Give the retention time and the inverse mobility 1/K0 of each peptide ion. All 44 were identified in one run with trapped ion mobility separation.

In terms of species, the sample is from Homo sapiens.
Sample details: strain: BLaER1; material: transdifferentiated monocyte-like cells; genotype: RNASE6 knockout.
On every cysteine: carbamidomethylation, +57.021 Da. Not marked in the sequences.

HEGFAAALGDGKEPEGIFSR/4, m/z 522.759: 60.0 min, 1/K0 0.837
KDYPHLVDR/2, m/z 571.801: 11.4 min, 1/K0 0.897
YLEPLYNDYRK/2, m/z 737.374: 40.3 min, 1/K0 0.995
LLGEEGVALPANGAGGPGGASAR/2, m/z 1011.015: 59.3 min, 1/K0 1.160
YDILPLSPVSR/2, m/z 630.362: 71.1 min, 1/K0 0.929
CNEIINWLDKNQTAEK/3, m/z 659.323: 64.1 min, 1/K0 0.867
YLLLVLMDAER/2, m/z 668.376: 86.9 min, 1/K0 1.000
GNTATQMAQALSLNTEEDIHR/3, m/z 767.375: 65.8 min, 1/K0 1.002
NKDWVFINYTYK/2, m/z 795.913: 64.3 min, 1/K0 1.055
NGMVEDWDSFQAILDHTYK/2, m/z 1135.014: 87.0 min, 1/K0 1.321
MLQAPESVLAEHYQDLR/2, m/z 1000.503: 66.6 min, 1/K0 1.198
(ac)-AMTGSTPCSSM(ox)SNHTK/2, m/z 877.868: 12.0 min, 1/K0 1.106
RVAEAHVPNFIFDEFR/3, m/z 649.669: 72.0 min, 1/K0 0.874
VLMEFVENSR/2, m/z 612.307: 54.4 min, 1/K0 0.908
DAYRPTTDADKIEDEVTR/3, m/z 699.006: 42.5 min, 1/K0 0.874
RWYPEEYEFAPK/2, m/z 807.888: 53.4 min, 1/K0 1.075
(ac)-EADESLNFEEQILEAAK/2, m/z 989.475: 86.6 min, 1/K0 1.191
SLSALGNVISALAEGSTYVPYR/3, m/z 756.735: 92.8 min, 1/K0 0.996
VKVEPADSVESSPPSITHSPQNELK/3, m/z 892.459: 41.0 min, 1/K0 0.984
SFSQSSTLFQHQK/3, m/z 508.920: 27.8 min, 1/K0 0.792
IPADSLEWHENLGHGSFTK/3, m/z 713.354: 52.0 min, 1/K0 0.949
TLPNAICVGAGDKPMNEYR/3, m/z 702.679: 49.9 min, 1/K0 0.878
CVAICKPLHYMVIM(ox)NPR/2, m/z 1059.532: 55.1 min, 1/K0 1.173
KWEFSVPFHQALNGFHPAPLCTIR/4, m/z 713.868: 86.1 min, 1/K0 0.935
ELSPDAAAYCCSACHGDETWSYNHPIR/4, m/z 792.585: 52.4 min, 1/K0 1.021
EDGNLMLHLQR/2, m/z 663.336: 41.3 min, 1/K0 0.960
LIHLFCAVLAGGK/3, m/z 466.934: 71.0 min, 1/K0 0.767
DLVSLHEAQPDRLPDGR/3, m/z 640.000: 45.8 min, 1/K0 0.878
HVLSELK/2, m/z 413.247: 14.7 min, 1/K0 0.786
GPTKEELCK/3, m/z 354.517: 5.9 min, 1/K0 0.696
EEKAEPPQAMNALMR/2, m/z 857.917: 42.7 min, 1/K0 1.064
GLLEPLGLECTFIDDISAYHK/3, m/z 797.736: 90.2 min, 1/K0 0.949
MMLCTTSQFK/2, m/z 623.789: 41.1 min, 1/K0 0.931
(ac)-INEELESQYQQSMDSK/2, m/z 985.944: 58.3 min, 1/K0 1.132
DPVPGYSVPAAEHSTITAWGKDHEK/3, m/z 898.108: 51.5 min, 1/K0 0.995
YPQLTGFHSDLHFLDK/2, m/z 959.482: 70.0 min, 1/K0 1.177
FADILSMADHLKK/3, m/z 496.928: 65.1 min, 1/K0 0.792
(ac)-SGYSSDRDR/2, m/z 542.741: 6.6 min, 1/K0 0.880
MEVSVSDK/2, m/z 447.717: 14.5 min, 1/K0 0.791
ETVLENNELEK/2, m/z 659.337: 30.7 min, 1/K0 0.949
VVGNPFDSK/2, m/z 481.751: 30.1 min, 1/K0 0.813
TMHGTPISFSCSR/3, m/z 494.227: 29.8 min, 1/K0 0.767
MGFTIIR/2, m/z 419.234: 53.2 min, 1/K0 0.777
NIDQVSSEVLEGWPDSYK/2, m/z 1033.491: 79.6 min, 1/K0 1.141